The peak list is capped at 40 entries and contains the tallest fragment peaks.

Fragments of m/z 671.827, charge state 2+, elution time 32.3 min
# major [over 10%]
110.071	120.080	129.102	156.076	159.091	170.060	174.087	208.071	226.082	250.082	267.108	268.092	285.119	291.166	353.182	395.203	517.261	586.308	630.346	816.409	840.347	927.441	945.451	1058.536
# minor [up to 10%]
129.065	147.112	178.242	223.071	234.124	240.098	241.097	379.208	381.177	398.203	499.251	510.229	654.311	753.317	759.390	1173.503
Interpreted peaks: 517.261 is y5 | 945.451 is y9 | 285.119 is b2 | 816.409 is y8 | 1058.536 is y10 | 267.108 is b2-H2O | 268.092 is b2-NH3 | 630.346 is y6 | 291.166 is y3 | 927.441 is y9-H2O | 129.102 is y1-H2O | 398.203 is b3 | 147.112 is y1 | 381.177 is b3-NH3 | 759.390 is y7 | 499.251 is y5-H2O | 129.065 is a1
Suggested sequence: (ac)-NQIEGELPEGSK
Confidence: 0.50
Not ruled out: anything else - 0.50
Measured neutral mass: 1341.639 Da

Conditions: The sample was taken from Prevotella intermedia ATCC 25611 = DSM 20706. The sample: strain: ATCC 25611. The protein sample was treated with trypsin for digestion. Fragmentation: HCD; instrument: Orbitrap Fusion Lumos.